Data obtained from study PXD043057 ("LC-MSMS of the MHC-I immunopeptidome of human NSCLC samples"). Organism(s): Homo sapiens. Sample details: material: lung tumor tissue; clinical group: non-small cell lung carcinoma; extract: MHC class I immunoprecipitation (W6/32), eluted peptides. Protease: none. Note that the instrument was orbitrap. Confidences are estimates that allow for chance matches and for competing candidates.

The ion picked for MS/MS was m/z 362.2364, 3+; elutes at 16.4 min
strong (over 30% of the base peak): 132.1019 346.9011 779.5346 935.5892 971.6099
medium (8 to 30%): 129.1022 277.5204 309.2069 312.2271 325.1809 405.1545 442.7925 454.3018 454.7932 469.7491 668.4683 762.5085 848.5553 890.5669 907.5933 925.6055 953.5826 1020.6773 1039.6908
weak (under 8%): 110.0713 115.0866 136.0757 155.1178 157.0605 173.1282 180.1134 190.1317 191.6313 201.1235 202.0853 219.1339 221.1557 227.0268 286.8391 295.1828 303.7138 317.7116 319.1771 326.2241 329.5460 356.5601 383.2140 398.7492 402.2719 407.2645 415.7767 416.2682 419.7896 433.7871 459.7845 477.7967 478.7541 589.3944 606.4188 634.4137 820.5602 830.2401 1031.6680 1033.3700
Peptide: KRRPLKSSL (99%)
Mods: none
Calculated mass: 1083.6877 Da
Share of listed intensity explained: 26%
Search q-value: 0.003
Source protein: GPI-anchor transamidase component PIGS (PIGS, Q96S52)
Residues: 217-225
Residues the ladder does not order: K1-R3, P4-L5
Ions assigned: 132.1019 is y1, 201.1235 is y2-H2O, 219.1339 is y2, 221.1557 is b3(2+), 317.7116 is b5-NH3(2+), 326.2241 is b5(2+), 356.5601 is prec-NH3(3+), 433.7871 is b7(2+), 634.4137 is b5-NH3, 762.5085 is b6-NH3, 779.5346 is b6, 848.5553 is b7-H2O, 935.5892 is b8-H2O